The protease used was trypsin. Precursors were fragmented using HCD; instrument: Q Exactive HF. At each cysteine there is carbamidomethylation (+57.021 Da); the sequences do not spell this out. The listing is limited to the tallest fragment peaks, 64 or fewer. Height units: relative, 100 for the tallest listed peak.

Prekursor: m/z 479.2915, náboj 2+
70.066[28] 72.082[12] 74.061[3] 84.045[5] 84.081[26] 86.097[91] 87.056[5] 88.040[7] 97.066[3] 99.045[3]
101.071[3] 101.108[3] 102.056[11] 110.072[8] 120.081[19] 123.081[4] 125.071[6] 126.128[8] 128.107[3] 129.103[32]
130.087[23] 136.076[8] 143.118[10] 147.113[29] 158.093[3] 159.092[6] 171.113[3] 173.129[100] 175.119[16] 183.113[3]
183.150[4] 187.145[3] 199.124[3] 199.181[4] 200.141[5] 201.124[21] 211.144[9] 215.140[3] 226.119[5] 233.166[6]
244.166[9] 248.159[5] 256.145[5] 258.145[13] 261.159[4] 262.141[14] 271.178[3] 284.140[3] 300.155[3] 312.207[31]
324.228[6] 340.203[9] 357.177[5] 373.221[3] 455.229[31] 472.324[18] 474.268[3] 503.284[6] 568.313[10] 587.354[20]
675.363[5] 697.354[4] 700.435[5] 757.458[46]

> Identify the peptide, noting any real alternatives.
{"SLGLDALLR": 0.99}

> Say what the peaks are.
a2 173.129, imm L/I 86.097, y7 757.458, b2 201.124, y5 587.354, y4 472.324, y1 175.119, b3 258.145, internal LG-CO 143.118, imm D 88.040, internal GLDA 357.177, y6 700.435, internal LG 171.113, internal LDA 300.155, y2-NH3 271.178, y1-NH3 158.093, b2-H2O 183.113

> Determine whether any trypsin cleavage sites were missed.
No.

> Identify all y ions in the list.
y1, y4, y5, y6 and y7.